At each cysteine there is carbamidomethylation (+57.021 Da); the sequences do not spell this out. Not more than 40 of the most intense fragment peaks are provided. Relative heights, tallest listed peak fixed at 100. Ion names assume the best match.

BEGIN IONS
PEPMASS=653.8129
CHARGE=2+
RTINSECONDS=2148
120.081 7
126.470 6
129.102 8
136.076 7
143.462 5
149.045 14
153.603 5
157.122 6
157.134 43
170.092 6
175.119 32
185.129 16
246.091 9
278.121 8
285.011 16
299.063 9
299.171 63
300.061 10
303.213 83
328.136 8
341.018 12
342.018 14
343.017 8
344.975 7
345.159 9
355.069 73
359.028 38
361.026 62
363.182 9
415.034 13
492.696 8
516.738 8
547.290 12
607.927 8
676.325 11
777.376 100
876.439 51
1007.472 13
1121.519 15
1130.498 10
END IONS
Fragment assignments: 175.119 y1 +R; 303.213 y2 +K; 547.290 y4 +ED; 676.325 y5 +E; 777.376 y6 +T; 876.439 y7 +V; 1007.472 y8 +M; 1121.519 y9 +N; 185.129 b2 +AI; 299.171 b3 +N; 157.134 a2; 246.091 int. NM; 345.159 int. NMV
Likeliest peptide: AINMVTEEDKR as its M+1 isotope [strong, 90%]
PTMs: none
Matched intensity: 54%
Bonds covered: 8 of 10
Protein's organism: Homo sapiens
Observed mass: 1305.611 Da (M+1 peak)

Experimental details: The sample originates from Homo sapiens. The experiment used HCD for fragmentation.